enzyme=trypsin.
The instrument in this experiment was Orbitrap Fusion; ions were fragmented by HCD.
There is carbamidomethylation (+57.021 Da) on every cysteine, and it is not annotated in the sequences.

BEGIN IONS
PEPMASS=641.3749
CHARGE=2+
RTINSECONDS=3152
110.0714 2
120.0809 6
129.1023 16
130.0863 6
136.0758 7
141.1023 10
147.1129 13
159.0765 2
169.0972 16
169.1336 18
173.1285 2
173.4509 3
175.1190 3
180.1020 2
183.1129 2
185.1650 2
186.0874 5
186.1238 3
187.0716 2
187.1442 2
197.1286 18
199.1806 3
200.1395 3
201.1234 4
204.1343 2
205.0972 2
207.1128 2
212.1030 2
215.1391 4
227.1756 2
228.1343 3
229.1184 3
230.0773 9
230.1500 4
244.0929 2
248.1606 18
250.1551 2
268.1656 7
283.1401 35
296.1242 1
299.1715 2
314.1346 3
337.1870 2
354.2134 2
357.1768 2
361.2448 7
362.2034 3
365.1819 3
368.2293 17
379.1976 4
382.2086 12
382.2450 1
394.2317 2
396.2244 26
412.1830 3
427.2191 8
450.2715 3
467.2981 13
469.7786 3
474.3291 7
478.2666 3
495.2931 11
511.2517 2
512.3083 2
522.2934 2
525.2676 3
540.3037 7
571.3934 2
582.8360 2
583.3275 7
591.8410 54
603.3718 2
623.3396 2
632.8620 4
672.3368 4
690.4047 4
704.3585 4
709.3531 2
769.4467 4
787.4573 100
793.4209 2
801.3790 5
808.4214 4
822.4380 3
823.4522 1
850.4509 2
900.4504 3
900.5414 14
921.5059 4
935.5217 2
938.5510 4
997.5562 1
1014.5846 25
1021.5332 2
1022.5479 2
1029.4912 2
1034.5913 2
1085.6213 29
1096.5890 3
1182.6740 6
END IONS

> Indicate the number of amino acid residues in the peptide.
The peptide has 12 residues.

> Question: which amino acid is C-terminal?
The residue is lysine (K).

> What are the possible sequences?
{"VPANLPSELLTK": 0.99}

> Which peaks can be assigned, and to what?
129.1023 y1-H2O; 130.0863 y1-NH3; 141.1023 int PA-CO; 147.1129 y1; 169.0972 int PA; 169.1336 a2; 186.0874 int AN; 187.1442 int LT-CO; 197.1286 b2; 199.1806 int LL-CO; 200.1395 int NL-CO; 215.1391 int LT; 227.1756 int LL; 228.1343 int NL; 230.1500 y2-H2O; 248.1606 y2; 250.1551 b3-H2O; 268.1656 b3; 283.1401 int PAN; 296.1242 int PSE-H2O; 299.1715 int ANL; 314.1346 int PSE; 354.2134 a4; 361.2448 y3; 365.1819 b4-NH3; 382.2086 b4; 394.2317 y7(2+); 396.2244 int PANL; 427.2191 int LPSE; 467.2981 a5; 474.3291 y4; 478.2666 b5-NH3; 495.2931 b5; 540.3037 int PSELL; 582.8360 y11-H2O(2+); 583.3275 y11-NH3(2+); 591.8410 y11(2+); 603.3718 y5; 632.8620 precursor-NH3(2+); 690.4047 y6; 769.4467 y7-H2O; 787.4573 y7; 808.4214 b8; 900.5414 y8; 921.5059 b9; 997.5562 y9-NH3; 1014.5846 y9; 1034.5913 b10; 1085.6213 y10; 1182.6740 y11

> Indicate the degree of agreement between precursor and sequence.
Using the theoretical m/z of 641.3743, one obtains an error of +1.0 ppm.

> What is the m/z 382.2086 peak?
m/z 382.2086, ion b4, the first 4 residues (VPAN), charge 1+.